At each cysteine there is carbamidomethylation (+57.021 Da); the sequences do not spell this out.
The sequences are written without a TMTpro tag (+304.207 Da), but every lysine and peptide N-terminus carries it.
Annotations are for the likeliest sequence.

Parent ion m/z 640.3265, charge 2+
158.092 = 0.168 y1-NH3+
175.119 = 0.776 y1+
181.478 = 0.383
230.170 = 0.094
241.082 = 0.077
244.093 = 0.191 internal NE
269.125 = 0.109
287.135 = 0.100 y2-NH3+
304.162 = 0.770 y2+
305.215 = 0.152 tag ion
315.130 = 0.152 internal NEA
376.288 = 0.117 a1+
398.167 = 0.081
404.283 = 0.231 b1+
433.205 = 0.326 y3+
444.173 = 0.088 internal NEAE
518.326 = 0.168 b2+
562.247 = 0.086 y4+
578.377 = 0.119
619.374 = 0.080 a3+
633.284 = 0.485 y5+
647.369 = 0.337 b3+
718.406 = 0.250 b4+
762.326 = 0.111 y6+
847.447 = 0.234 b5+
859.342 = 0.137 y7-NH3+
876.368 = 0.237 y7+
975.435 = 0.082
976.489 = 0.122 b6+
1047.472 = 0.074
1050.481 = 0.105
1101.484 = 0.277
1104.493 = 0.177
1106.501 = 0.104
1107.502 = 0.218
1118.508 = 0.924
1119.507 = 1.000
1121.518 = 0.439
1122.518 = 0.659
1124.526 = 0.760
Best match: VNEAEEER 99%
Monoisotopic mass: 1278.6376 Da
Intensity explained: 48%
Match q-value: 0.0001
Order taken from the database: none

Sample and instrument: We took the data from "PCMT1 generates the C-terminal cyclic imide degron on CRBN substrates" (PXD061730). The study covers Homo sapiens and Mus musculus. Sample conditions: run type: fraction series; material: hippocampus; tmt channels: wild type and Crbn knockout mice (4 each); fraction: 7. The digest was prepared with trypsin. Run on Orbitrap Eclipse, fragmented with HCD.